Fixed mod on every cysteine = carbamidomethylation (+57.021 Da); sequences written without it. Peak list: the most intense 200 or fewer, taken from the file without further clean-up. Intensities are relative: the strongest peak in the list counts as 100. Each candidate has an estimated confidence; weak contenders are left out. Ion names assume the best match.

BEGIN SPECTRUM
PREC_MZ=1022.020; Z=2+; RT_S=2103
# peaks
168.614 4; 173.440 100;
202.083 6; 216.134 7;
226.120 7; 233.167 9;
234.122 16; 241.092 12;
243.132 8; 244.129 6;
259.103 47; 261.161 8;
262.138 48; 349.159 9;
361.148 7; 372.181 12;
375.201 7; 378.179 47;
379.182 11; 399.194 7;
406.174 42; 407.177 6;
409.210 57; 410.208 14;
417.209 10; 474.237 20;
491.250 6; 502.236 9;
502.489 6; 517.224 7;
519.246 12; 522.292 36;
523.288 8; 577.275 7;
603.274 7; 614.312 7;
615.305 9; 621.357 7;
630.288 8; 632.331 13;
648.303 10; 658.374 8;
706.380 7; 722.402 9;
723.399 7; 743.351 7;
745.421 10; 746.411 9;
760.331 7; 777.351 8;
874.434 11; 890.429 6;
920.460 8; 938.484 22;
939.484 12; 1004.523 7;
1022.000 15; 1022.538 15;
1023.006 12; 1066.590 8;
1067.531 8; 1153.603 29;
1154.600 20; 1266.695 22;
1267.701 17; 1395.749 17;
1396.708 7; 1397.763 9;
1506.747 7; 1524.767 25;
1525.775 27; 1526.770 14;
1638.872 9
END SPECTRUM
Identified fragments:
y2 +DK 262.14
y3 +F 409.21
y4 +I 522.29
y5 +V 621.36
y6 +T 722.40
y8 +SE 938.48
y9 +K 1066.59
y10 +S 1153.60
y11 +L 1266.70
y12 +E 1395.75
y13 +E 1524.77
b3 +GSN 259.10
b4 +F 406.17
b5 +I 519.25
b6 +E 648.30
b7 +E 777.35
b8 +L 890.43
y2-H2O 244.13
y8-H2O 920.46
y13-H2O 1506.75
b3-H2O 241.09
b5-NH3 502.24
b6-H2O 630.29
a4 378.18
int(SN) 202.08
int(SK) 216.13
int(FI-CO) 233.17
int(FI) 261.16
int(NFI) 375.20
a4 M+1 379.18
b4 M+1 407.18
y6 M+1 723.40
y8 M+1 939.48
y10 M+1 1154.60
y11 M+1 1267.70
y13 M+1 1525.78
y13 M+2 1526.77
Likeliest peptide: GSNFIEELSKSETVIFDK
Probability correct: 0.99
Chemical formula: C91H143N21O32 | Explained intensity: 61% | Bonds covered: 13 of 17 | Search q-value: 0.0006 | Protein match: Heavy metal translocating P-type ATPase (HMPREF0397_1123, D5RD38) | Position in protein: 405-422 | Species: Fusobacterium nucleatum | Order not fixed by the main ion series: G1-N3, S11-E12, D17-K18

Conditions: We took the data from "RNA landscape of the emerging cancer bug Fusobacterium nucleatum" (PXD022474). Biological source: Fusobacterium nucleatum subsp. nucleatum ATCC 23726. Sample details: strain: ATCC 23726. Enzymatic digestion was performed using trypsin. Fragment spectra were generated by HCD and measured on Orbitrap Fusion.